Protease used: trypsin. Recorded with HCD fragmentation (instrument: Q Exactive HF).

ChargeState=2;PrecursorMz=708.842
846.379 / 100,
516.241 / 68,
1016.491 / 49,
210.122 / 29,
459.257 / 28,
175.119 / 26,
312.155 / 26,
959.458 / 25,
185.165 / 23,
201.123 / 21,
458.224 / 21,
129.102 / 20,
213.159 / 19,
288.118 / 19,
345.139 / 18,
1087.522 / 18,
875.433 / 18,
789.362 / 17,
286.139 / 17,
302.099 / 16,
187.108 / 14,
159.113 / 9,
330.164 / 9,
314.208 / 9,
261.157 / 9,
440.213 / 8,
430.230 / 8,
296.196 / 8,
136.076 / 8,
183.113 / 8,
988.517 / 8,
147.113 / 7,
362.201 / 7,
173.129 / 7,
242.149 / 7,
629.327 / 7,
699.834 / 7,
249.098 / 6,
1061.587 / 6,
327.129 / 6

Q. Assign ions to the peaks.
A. y1 175.12 | y4 516.24 | y5 629.33 | y6 789.36 | y7 846.38 | y8 959.46 | y9 1016.49 | y10 1087.52 | b2 201.12 | b3 330.16 | b5 458.22 | b2-H2O 183.11 | b3-H2O 312.16 | b5-H2O 440.21 | a2 173.13 | a5 430.23 | prec-H2O++ 699.83 | int. AGI 242.15 | int. SEA 288.12 | int. SEAG 345.14

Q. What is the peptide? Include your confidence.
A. ISEAGIGC(cam)IPEDR [99%]

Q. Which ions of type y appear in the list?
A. y1, y4, y5, y6, y7, y8, y9 and y10.

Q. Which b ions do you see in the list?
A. b2, b3 and b5.

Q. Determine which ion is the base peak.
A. At m/z 846.379: y7, corresponding to the last 7 residues (GCIPEDR), charge 1+.

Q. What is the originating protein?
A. Heme ABC transporter ATP-binding protein (BSQ49_11375, A0A3Q8CAG3, Liquorilactobacillus hordei), residues 329 to 341.